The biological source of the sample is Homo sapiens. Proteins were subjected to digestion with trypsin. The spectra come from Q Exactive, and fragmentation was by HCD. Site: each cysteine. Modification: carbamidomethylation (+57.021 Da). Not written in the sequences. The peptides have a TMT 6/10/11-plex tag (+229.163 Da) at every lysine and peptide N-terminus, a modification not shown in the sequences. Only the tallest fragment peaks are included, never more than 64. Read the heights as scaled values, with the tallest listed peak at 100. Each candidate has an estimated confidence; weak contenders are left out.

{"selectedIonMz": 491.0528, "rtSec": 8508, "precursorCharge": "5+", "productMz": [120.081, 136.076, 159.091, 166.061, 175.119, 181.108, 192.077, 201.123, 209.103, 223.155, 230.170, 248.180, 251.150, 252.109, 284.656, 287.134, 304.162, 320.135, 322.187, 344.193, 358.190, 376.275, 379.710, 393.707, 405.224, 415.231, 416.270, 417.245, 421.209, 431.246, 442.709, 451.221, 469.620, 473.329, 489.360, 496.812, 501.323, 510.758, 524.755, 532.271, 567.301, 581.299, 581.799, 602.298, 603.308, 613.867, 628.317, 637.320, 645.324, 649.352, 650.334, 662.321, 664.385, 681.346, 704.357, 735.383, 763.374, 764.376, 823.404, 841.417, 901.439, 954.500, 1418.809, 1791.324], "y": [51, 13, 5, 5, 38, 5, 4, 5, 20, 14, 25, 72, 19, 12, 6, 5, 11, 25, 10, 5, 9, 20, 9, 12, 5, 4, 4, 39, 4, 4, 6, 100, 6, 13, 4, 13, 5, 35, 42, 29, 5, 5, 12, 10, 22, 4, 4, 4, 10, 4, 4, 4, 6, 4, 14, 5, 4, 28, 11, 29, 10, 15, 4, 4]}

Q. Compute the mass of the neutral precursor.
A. Take the m/z, subtract 1.00728, multiply what remains by 5, and you get 2450.228 Da.

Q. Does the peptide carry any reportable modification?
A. Negative.

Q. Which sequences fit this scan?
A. HNSFADFLQAHLHTADLER, probability 0.99

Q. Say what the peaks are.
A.
immonium F 120.081
y1 175.119
internal AH-CO 181.108
internal AH 209.103
internal HL-CO 223.155
tag ion 230.170
internal HL 251.150
b3(2+) 284.656
y2-NH3 287.134
y2 304.162
internal AHL 322.187
b4(2+) 358.190
b5(2+) 393.707
y3 417.245
y7(2+) 421.209
b6-NH3(2+) 442.709
b6(2+) 451.221
b7(2+) 524.755
y4 532.271
b8(2+) 581.299
y10(2+) 581.799
y5 603.308
y11-NH3(2+) 637.320
b9(2+) 645.324
y6 704.357
y7-H2O 823.404
y7 841.417
b6 901.439
y8 954.500

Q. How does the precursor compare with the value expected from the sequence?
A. -0.7 ppm, based on a calculated m/z of 491.0532.

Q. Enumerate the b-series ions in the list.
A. b3, b4, b5, b6, b7, b8 and b9.